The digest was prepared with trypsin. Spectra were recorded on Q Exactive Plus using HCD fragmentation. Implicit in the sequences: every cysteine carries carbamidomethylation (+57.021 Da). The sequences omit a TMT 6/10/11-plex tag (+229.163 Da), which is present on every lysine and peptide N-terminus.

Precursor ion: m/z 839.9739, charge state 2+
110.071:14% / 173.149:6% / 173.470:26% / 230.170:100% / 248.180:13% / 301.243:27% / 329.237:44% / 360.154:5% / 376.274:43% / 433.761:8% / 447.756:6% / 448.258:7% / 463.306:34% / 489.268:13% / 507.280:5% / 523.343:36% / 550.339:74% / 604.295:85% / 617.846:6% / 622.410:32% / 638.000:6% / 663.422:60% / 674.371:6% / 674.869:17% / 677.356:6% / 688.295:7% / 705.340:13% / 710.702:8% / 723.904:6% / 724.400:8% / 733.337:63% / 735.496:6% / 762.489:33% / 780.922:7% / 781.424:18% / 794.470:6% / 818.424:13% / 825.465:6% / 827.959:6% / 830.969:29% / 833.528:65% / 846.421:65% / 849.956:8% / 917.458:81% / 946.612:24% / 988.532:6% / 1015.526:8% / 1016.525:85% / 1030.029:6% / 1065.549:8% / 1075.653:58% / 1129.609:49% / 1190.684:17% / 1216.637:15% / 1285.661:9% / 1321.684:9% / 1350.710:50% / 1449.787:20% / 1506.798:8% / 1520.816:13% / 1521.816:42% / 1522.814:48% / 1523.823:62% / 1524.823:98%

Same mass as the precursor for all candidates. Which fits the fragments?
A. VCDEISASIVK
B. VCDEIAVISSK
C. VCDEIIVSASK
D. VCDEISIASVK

Choose B, VCDEIAVISSK.

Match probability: 99%
Fragment annotation: 230.170 (cleaved tag), 301.243 (a1), 329.237 (b1), 376.274 (y1), 463.306 (y2), 489.268 (b2), 550.339 (y3), 604.295 (b3), 663.422 (y4), 705.340 (a4), 733.337 (b4), 762.489 (y5), 818.424 (a5), 830.969 (p-H2O^2), 833.528 (y6), 846.421 (b5), 917.458 (b6), 946.612 (y7), 988.532 (a7), 1016.525 (b7), 1075.653 (y8), 1129.609 (b8), 1190.684 (y9), 1216.637 (b9), 1285.661 (b10-H2O), 1350.710 (y10)